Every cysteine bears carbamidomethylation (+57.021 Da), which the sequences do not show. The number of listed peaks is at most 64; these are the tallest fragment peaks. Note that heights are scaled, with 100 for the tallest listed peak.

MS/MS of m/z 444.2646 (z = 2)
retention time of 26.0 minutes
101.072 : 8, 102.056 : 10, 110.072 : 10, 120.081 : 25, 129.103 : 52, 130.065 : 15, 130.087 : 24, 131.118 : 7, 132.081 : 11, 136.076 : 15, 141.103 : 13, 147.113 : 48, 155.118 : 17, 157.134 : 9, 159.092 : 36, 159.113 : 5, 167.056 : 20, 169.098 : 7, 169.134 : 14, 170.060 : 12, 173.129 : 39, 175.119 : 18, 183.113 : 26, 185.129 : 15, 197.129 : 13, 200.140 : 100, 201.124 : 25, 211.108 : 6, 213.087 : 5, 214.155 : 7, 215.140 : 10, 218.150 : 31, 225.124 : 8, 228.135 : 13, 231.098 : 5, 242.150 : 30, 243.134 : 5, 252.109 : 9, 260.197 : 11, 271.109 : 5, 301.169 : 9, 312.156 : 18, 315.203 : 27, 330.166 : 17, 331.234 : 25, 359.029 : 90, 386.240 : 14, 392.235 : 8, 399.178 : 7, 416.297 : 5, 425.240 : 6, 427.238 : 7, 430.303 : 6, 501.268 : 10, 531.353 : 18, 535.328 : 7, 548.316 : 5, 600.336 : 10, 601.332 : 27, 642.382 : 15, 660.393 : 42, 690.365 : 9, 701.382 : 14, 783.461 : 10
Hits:
* NIETVIAK (confidence 0.99)
Cleavages seen: 6 of 7
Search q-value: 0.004
From protein: Alpha-adducin-like (LOC116291292, A0A6P8HNR1)
Protein positions: 452-459
Termini: one end was not made by the enzyme
Order not fixed by the main ion series: N1-I2
Marked peaks:
a2 200.140
y1-H2O 129.103
y1 147.113
y6 660.393
y2 218.150
y2-NH3 201.124
y3 331.234
y1-NH3 130.087
int(ETV-H2O) 312.156
y5 531.353
int(ETV) 330.166
y6-H2O 642.382
b2 228.135
imm(E) 102.056
y4 430.303
b2-NH3 211.108

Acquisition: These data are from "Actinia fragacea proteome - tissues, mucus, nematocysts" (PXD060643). Sample organism: Actinia fragacea. Conditions of this sample: extract: SDT buffer protein extract, trypsin digest. The enzyme used for digestion was trypsin. Instrument and fragmentation method: Q Exactive HF, HCD.